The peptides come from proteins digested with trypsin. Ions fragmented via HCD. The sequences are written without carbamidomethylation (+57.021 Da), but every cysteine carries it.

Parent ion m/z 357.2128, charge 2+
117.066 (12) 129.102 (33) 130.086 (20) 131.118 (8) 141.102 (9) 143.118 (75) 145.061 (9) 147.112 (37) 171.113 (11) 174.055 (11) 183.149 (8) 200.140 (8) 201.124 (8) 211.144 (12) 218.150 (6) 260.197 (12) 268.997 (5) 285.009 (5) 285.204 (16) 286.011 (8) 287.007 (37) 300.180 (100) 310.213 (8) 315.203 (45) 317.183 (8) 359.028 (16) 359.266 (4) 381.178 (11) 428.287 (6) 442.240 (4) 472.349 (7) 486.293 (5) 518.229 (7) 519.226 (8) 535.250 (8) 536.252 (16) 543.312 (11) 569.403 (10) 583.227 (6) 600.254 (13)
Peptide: GLDIPAK (secure, 98%)
Modifications: none
Formula: C32H56N8O10
Intensity explained: 40%
Order not shown by the fragments: G1-L2
Annotation: [(147.112, "y1 +K"), (218.150, "y2 +A"), (315.203, "y3 +P"), (428.287, "y4 +I"), (543.312, "y5 +D"), (171.113, "b2 +GL"), (129.102, "y1-H2O"), (130.086, "y1-NH3"), (200.140, "y2-H2O"), (201.124, "y2-NH3"), (143.118, "a2")]